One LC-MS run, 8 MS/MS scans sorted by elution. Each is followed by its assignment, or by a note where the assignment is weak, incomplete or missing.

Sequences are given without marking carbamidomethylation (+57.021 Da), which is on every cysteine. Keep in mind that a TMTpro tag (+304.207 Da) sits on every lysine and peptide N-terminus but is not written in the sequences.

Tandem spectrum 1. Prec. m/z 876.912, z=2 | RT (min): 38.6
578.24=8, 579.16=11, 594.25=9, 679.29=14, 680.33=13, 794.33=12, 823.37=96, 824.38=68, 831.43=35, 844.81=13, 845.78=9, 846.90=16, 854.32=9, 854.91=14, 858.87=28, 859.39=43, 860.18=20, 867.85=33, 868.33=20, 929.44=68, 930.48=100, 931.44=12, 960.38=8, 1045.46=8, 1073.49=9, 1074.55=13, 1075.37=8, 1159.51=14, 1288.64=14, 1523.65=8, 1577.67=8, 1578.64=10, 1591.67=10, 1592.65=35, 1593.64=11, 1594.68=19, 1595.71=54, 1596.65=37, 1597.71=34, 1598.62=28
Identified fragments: 823.37 (b4) | 929.44 (y8) | 867.85 (p-H2O(2+)) | 679.29 (y6) | 1073.49 (b6) | 594.25 (b2) | 578.24 (y5) | 960.38 (b5) | 1577.67 (b11) | 1045.46 (a6)
Plausible peptides:
* CENDHLTCVGSR selected as M+1 - high

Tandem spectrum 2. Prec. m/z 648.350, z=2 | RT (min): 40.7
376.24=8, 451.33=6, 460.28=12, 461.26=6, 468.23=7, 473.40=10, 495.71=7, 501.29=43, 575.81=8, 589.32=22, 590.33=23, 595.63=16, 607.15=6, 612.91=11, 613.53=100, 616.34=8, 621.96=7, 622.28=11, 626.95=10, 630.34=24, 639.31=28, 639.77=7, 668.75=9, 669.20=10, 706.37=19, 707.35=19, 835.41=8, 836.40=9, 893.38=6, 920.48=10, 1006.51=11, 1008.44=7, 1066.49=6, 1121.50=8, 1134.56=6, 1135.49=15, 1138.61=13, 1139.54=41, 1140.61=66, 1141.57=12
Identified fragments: 589.32 (y5) | 706.37 (b5) | 460.28 (y4) | 835.41 (b6) | 376.24 (b1) | 451.33 (y9-H2O(2+))
Plausible peptides:
* ASGADETALR selected as M+1 - low

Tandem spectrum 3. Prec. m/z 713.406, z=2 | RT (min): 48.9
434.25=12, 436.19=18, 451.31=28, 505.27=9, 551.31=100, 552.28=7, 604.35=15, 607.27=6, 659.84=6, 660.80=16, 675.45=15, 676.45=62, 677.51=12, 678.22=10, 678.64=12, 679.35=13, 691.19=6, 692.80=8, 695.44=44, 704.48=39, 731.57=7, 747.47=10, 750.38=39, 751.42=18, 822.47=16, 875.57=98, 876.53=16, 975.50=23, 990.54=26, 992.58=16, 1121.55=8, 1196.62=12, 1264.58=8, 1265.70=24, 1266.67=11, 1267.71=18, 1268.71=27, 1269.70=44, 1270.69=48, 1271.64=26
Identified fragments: 551.31 (b2) | 875.57 (y7) | 676.45 (y4) | 704.48 (p-H2O(2+)) | 750.38 (b5) | 451.31 (y1) | 990.54 (y8) | 975.50 (b8) | 436.19 (b1) | 751.42 (b5 isotope) | 876.53 (y7 isotope) | 679.35 (b4) | 677.51 (y4 isotope) | 434.25 (y1-NH3) | 747.47 (y5) | 505.27 (y2-NH3) | 552.28 (b2 isotope)
Plausible peptides:
* MN[+0.9840]GAAPGAK - high

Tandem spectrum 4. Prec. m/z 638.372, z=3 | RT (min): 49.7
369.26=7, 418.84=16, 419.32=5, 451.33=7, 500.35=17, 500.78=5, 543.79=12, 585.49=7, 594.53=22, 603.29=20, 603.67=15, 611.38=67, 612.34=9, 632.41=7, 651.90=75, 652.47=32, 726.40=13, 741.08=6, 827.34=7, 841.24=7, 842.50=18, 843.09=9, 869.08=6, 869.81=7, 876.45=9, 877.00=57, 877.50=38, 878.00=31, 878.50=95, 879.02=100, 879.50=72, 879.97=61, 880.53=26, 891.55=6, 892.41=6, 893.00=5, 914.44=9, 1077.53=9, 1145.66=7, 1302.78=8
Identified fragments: 651.90 (b6(2+)) | 611.38 (y2) | 594.53 (b5(2+)) | 500.35 (b3(2+)) | 418.84 (b2(2+)) | 726.40 (y3) | 543.79 (b4(2+)) | 612.34 (y2 isotope) | 914.44 (y5) | 1077.53 (y6) | 1302.78 (b6) | 632.41 (p-H2O(3+)) | 451.33 (y1) | 369.26 (b1(2+)) | 585.49 (b5-H2O(2+)) | 827.34 (y4)
Plausible peptides:
* KVYSTN[+0.9840]CK - high

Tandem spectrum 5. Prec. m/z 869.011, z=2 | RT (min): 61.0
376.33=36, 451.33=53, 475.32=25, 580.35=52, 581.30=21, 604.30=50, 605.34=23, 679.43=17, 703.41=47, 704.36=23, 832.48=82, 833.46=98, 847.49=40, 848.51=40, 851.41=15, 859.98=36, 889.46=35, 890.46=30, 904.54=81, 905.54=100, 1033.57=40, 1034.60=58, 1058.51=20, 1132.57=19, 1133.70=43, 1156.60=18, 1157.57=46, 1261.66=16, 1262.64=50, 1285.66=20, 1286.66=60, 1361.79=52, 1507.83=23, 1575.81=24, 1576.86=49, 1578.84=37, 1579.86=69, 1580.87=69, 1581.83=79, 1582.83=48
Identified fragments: 832.48 (b5) | 904.54 (y6) | 451.33 (y1) | 580.35 (y2) | 604.30 (b3) | 703.41 (b4) | 1033.57 (y7) | 847.49 (y5) | 859.98 (p-H2O(2+)) | 376.33 (b1) | 889.46 (b6) | 475.32 (b2) | 605.34 (b3 isotope) | 704.36 (b4 isotope) | 581.30 (y2 isotope) | 1285.66 (b10) | 1132.57 (y8) | 1156.60 (b9) | 679.43 (y3) | 1261.66 (y9)
Plausible peptides:
* AVEVEGPAVEK selected as M+1 - high

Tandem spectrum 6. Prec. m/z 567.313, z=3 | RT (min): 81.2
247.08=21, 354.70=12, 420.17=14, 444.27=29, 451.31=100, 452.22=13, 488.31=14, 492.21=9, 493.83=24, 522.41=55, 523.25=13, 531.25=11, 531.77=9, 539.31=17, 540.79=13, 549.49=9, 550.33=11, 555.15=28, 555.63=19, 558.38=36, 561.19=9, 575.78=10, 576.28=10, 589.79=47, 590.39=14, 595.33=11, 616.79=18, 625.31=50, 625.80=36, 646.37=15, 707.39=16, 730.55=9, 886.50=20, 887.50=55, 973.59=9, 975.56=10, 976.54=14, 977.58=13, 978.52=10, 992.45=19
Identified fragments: none made
Plausible peptides: unassigned

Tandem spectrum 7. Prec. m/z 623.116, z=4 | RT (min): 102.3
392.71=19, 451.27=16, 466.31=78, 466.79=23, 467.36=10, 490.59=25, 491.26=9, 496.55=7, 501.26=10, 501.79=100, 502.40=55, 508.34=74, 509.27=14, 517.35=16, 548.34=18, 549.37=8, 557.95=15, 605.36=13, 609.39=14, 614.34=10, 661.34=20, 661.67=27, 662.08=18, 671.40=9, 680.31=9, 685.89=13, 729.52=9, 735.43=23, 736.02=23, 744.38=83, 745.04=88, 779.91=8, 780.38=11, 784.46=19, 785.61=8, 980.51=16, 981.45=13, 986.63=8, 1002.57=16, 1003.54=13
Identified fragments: 501.79 (b7(2+)) | 744.38 (y11(2+)) | 466.31 (b6(2+)) | 508.34 (y2) | 784.46 (b5) | 1002.57 (b7) | 451.27 (y1) | 609.39 (y3) | 509.27 (y2 isotope) | 1003.54 (b7 isotope) | 685.89 (b11(2+)) | 780.38 (y12(2+)) | 614.34 (b3) | 501.26 (b2) | 671.40 (b4) | 491.26 (y2-NH3) | 785.61 (b5 isotope)
Plausible peptides:
* PVLGLFAPGNVPVEWTGK - high

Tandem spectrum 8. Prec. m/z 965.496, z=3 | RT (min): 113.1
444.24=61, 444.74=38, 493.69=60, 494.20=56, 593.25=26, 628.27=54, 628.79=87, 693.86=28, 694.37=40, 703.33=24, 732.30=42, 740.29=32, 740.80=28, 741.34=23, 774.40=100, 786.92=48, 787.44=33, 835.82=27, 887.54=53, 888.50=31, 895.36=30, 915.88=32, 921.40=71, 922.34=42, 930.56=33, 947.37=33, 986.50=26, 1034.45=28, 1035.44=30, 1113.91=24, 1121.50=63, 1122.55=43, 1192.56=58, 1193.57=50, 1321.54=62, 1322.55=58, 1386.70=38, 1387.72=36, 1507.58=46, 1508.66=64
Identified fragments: 774.40 (b5 or y6) | 921.40 (y7) | 1121.50 (y9) | 1321.54 (y11) | 1192.56 (y10) | 1322.55 (y11 isotope) | 1193.57 (y10 isotope) | 786.92 (b12(2+)) | 1507.58 (y12) | 1122.55 (y9 isotope) | 922.34 (y7 isotope) | 694.37 (b11(2+)) | 1386.70 (b11) | 1387.72 (b11 isotope) | 930.56 (b15(2+)) | 1034.45 (y8) | 986.50 (b7) | 703.33 (b4)
Plausible peptides:
* ATPEALVESALWEASLFEEHGFR selected as M+1 - fairly high

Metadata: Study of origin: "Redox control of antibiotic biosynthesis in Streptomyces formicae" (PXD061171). The sample was taken from Streptomyces formicae. Sample details: material: whole-cell biomass; medium: SFM agar; time: 5 days growth. Proteolysis was carried out with trypsin. Acquisition: CID on Orbitrap Eclipse. Fragment tolerance: 0.5 m/z.